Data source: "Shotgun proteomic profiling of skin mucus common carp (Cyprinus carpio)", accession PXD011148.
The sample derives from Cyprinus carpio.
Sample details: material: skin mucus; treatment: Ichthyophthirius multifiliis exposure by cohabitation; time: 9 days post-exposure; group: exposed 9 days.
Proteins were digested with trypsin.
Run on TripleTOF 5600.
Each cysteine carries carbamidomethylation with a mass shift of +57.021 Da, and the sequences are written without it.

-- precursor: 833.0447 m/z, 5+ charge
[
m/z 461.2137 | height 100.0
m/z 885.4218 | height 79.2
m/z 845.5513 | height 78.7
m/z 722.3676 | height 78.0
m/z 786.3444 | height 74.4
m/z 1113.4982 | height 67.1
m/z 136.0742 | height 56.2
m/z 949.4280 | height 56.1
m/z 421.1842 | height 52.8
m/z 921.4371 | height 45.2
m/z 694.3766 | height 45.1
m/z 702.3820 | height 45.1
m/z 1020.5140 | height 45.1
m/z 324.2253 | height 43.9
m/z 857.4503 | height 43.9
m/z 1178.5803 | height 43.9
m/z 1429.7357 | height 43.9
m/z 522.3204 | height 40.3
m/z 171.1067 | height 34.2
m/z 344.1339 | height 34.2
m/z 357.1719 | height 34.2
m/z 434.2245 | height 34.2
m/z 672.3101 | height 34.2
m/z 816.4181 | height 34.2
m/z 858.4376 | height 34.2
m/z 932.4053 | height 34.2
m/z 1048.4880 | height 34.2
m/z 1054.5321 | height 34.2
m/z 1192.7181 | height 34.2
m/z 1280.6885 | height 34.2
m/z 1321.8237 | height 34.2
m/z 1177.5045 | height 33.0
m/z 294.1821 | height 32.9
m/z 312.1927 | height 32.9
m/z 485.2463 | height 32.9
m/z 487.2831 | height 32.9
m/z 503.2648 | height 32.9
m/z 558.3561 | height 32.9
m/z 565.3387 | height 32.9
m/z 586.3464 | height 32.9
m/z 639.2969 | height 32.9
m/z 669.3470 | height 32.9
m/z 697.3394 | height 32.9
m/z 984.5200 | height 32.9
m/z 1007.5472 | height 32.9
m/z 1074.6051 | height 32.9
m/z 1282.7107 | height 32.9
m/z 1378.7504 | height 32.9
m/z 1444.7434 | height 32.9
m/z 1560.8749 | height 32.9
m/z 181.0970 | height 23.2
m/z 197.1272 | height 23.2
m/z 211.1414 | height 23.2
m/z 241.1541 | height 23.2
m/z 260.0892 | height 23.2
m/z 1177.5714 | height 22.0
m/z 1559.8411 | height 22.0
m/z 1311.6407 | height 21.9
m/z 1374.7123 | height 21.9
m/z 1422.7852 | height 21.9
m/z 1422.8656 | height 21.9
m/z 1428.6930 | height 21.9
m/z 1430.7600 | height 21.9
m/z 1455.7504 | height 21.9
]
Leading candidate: VM[Oxidation]DRPGNYVEPTIITGLPHDAPIVHTETFVPILYVLK (confidence 0.60)
Precursor neutral mass: 4160.187 Da
Ion assignments: 136.0742 (Y immonium), 324.2253 (internal PIL), 344.1339 (b3-H2O), 522.3204 (y4), 672.3101 (b6), 786.3444 (b7), 845.5513 (y7), 932.4053 (b8-NH3), 949.4280 (b8), 1048.4880 (b9), 1177.5045 (b10), 1192.7181 (y10), 1280.6885 (y23^2), 1422.7852 (y12), 1559.8411 (y13)